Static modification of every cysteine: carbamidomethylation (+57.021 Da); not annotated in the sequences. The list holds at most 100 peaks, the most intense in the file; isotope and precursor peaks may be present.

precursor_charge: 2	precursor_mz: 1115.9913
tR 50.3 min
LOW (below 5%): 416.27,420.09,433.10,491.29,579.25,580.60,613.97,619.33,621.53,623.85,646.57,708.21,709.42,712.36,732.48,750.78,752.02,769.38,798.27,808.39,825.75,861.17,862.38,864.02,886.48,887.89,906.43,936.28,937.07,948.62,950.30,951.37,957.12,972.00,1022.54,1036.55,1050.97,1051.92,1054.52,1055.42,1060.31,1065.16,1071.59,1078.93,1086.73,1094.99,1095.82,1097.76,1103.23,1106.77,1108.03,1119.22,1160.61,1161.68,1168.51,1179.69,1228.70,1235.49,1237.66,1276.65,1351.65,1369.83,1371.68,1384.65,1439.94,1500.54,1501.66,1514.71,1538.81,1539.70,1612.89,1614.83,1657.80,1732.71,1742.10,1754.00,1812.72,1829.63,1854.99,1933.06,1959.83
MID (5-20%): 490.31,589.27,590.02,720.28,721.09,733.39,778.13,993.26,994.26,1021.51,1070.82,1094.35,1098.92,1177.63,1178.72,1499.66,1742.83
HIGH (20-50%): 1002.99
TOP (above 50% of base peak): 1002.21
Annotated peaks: 490.31 y4, 491.29 y4 iso1, 589.27 y9²⁺, 619.33 y5, 720.28 y11²⁺, 732.48 y6, 778.13 y12²⁺, 993.26 y16-H2O²⁺, 1002.21 y16²⁺, 1021.51 y8, 1022.54 y8 iso1, 1054.52 b9, 1055.42 b9 iso1, 1160.61 y9-NH3, 1177.63 y9, 1178.72 y9 iso1, 1499.66 b12, 1500.54 b12 iso1, 1812.72 b15, 1959.83 b16
Best match: IDMTSEDFDRCELEAFPR
How sure: confident
Mods: only the fixed ones
Monoisotopic mass: 2229.9671 Da
Explained intensity: 47%
Cleavages seen: 10 of 17
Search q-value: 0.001
Protein: Uncharacterized protein (30M24.380, Q586P5)
Residues: 807-824
Measured neutral mass: 2229.968 Da
Residues whose order the peaks leave open: I1-D2, M3-E6, F8-D9, C11-E12, P17-R18

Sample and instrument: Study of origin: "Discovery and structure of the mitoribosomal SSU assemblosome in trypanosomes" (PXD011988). This one is from Trypanosoma brucei brucei TREU927. Sample details: strain: TREU927; material: affinity-purified mitoribosomal small subunit assembly intermediate. Proteolysis: trypsin. What were the spectra measured on? LTQ Orbitrap Elite. Fragments were measured at unit resolution, so match them within 0.5 m/z.